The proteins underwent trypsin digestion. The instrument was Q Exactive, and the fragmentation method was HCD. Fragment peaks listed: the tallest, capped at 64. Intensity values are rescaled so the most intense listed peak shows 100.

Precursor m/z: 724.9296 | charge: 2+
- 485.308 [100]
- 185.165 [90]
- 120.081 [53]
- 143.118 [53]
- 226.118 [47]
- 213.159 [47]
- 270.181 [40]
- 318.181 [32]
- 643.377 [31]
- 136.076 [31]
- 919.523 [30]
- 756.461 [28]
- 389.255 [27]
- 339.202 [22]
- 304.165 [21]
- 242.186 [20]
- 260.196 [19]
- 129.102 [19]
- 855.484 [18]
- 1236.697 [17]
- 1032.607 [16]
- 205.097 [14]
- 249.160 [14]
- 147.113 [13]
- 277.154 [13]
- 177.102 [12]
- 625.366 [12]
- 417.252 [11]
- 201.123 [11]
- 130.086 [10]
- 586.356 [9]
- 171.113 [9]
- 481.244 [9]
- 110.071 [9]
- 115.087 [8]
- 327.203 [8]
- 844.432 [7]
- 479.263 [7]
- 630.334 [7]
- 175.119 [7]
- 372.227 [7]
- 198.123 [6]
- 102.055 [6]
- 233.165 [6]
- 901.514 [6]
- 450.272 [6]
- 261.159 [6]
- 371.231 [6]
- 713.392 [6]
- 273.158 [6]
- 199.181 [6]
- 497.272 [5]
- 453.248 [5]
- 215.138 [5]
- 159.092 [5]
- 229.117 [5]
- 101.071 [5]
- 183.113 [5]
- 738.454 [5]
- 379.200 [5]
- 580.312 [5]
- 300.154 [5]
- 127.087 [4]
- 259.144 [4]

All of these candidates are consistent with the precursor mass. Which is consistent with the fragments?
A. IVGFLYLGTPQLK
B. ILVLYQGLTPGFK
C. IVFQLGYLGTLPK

Chosen: A (IVGFLYLGTPQLK). In terms of matched b and y ions, the counts are 12 for A, 1 for B and 3 for C.

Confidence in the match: almost certain
Fragment matches: y1 +K 147.113; y2 +L 260.196; y4 +PQ 485.308; y5 +T 586.356; y6 +G 643.377; y7 +L 756.461; y8 +Y 919.523; y9 +L 1032.607; y11 +GF 1236.697; b2 +IV 213.159; b3 +G 270.181; b4 +F 417.252; y1-H2O 129.102; y1-NH3 130.086; y3-NH3 371.231; y6-H2O 625.366; y7-H2O 738.454; y8-H2O 901.514; a2 185.165; a3 242.186; a4 389.255; int. LG-CO 143.118; int. LG 171.113; int. GF-CO 177.102; int. PQ-CO 198.123; int. GF 205.097; int. PQ 226.118; int. FL-CO 233.165; int. LY-CO 249.160; int. FL 261.159; int. LY 277.154; int. VGF 304.165; int. GFL 318.181; int. PQL 339.202; int. GFLY 481.244; immonium Q 101.071; immonium F 120.081; immonium Y 136.076